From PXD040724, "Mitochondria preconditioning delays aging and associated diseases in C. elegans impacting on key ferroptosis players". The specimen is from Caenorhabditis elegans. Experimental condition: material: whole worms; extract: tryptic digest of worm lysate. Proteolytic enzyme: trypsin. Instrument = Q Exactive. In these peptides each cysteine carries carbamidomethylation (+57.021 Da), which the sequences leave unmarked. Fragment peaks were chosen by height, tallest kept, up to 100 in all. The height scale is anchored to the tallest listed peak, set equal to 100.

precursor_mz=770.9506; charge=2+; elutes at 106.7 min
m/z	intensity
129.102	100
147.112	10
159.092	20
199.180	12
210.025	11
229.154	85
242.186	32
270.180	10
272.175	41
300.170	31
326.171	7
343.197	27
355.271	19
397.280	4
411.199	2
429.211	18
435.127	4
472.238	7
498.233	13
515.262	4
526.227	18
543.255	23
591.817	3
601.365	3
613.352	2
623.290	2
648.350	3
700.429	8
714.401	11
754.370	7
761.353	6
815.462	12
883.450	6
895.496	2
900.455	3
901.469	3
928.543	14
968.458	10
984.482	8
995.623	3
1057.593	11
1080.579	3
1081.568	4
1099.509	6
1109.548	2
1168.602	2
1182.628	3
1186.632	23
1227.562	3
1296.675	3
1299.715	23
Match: LKIEELDVNQLVK
Estimated confidence: 0.99
Other candidates: -
Molecular formula: C69H121N17O22; Theoretical neutral mass: 1539.8872 Da; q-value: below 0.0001; Source protein: Proteasome subunit alpha type-3 (pas-7, Q09583); Protein positions: 179-191; Protein's organism: Caenorhabditis elegans; Observed mass: 1539.887 Da
Annotated peaks: 129.102 = y1-18, 229.154 = y2-17, 242.186 = b2, 1186.632 = y10, 1299.715 = y11, 355.271 = b3, 928.543 = y8, 815.462 = y7, 1057.593 = y9, 714.401 = y12(2+), 147.112 = y1, 700.429 = y6, 591.817 = b10(2+), 1182.628 = b10, 601.365 = y5, 613.352 = b5, 1168.602 = y10-18